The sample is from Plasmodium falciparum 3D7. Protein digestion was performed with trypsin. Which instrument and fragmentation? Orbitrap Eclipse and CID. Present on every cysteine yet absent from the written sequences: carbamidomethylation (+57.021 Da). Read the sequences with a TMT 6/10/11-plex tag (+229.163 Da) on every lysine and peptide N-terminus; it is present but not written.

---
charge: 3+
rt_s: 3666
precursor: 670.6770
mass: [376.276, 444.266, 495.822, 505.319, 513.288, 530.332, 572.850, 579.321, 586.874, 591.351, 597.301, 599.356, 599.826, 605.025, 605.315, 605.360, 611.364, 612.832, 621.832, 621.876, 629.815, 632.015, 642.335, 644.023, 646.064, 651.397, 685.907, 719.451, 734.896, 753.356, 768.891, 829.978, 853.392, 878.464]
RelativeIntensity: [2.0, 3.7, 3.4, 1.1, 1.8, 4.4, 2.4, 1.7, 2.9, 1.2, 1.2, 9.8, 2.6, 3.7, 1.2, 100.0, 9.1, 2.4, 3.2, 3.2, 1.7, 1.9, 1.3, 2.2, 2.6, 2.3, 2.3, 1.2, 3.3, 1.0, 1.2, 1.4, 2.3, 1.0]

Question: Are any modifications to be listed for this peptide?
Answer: Yes, the peptide is modified: phosphorylation on S3 and phosphorylation on S6.

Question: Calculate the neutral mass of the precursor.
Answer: A neutral mass of 2009.009 Da follows from (m/z − 1.00728) × 3.

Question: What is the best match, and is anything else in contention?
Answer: VDS[Phospho]EIS[Phospho]KQEK (confident, 99%)

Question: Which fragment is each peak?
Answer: 530.332 y5-H3PO4++, 444.266 b2, 495.822 y4++, 734.896 y8-H3PO4++, 586.874 y6-H3PO4++, 853.392 b5, 651.397 y7-H3PO4++, 376.276 y1, 513.288 b3-H3PO4, 579.321 y5++, 642.335 b4-H3PO4, 768.891 b9-H3PO4++, 505.319 y2, 753.356 b8++

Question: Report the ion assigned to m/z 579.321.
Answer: m/z 579.321: y5++, the last 5 residues (SKQEK), charge 2+.

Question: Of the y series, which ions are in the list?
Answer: y1, y2, y4 and y5.

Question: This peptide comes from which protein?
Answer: RNA-binding protein 34, putative (PF3D7_1020000, Q8IJK1), residues 39 to 48.

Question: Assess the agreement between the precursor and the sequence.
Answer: By calculation the m/z is 670.6770, which means an error of 0.0 ppm.